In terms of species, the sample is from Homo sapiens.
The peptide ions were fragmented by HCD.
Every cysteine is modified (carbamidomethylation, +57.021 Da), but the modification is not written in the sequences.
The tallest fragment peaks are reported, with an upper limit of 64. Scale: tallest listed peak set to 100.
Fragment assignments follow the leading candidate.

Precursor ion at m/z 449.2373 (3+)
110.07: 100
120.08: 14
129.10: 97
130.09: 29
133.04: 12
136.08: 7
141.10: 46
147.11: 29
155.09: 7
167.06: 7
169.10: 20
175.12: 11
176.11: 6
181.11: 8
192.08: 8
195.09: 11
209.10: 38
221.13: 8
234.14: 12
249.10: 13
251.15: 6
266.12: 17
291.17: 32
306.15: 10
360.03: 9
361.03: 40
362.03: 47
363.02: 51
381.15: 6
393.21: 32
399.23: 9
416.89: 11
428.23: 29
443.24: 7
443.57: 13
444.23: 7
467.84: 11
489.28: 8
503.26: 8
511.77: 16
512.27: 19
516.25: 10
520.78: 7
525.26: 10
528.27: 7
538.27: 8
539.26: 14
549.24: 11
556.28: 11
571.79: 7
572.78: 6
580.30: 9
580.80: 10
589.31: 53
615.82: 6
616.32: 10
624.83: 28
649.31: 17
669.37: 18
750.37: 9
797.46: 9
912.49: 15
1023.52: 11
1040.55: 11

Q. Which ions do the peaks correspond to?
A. {"immonium H": 110.07, "y1-H2O": 129.10, "y1-NH3": 130.09, "a2": 141.10, "y1": 147.11, "b2": 169.10, "internal-AH-CO": 181.11, "internal-HG": 195.09, "internal-AH": 209.10, "y2": 234.14, "internal-HQ": 266.12, "y3": 291.17, "b3": 306.15, "internal-HQD": 381.15, "y10^3": 393.21, "y7^2": 399.23, "y11^3": 416.89, "y4": 428.23, "precursor-H2O^3": 443.24, "precursor-NH3^3": 443.57, "y9-H2O^2": 511.77, "y9-NH3^2": 512.27, "y9^2": 520.78, "b9^2": 528.27, "y5-H2O": 538.27, "y5-NH3": 539.26, "b5": 549.24, "y5": 556.28, "y10-H2O^2": 580.30, "y10-H2O^2 13C": 580.80, "y10^2": 589.31, "y11-H2O^2": 615.82, "y11^2": 624.83, "y6": 669.37, "y7": 797.46, "y8": 912.49, "y9-NH3": 1023.52, "y9": 1040.55}

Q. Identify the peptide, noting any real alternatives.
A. PAHQDKLQHGSK, probability 99%